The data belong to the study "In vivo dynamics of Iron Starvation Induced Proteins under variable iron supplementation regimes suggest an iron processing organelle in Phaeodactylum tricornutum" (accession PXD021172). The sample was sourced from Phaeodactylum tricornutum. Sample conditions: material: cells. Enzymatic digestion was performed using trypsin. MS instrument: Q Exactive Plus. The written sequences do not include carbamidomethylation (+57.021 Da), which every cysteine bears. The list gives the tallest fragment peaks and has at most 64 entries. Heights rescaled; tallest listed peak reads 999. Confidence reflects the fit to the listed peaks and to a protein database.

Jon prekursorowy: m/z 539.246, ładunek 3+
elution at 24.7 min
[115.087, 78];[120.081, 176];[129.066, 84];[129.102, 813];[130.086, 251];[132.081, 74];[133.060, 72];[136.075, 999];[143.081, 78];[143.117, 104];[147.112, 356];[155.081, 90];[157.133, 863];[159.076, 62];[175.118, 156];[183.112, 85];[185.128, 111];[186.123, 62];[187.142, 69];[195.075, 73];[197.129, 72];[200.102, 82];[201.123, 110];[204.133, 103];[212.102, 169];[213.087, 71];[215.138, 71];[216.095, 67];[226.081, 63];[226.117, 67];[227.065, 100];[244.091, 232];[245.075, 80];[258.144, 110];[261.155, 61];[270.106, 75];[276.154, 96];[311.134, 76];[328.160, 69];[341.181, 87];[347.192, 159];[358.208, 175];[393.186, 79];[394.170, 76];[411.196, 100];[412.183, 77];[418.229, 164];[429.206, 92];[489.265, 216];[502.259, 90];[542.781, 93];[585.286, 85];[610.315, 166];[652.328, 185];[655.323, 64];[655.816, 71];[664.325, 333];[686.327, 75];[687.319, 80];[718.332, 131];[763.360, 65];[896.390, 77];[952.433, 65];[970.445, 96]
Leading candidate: QAQTYQDEYAAAEK (prob. 0.99)
Elemental formula: C69H102N18O27 | Calculated monoisotopic mass: 1614.7162 Da | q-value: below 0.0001 | Source protein: 60S ribosomal protein L7 (PTTT1_LOCUS23247, A0A8J9T5X0) | Position in protein: 42-55 | Measured neutral mass: 1614.716 Da | Order not shown by the fragments: Q1-A2, Y5-Q6, D7-E8
Fragment matches: immonium Y 136.075, y1-H2O 129.102, y1 147.112, y1-NH3 130.086, y5 489.265, y6 652.328, y4 418.229, y3 347.192, y2-H2O 258.144, b4-H2O 411.196, y2 276.154, b4 429.206, b2 200.102, y8 896.390, b4-NH3 412.183, b3-NH3 311.134, b3 328.160, y7-H2O 763.360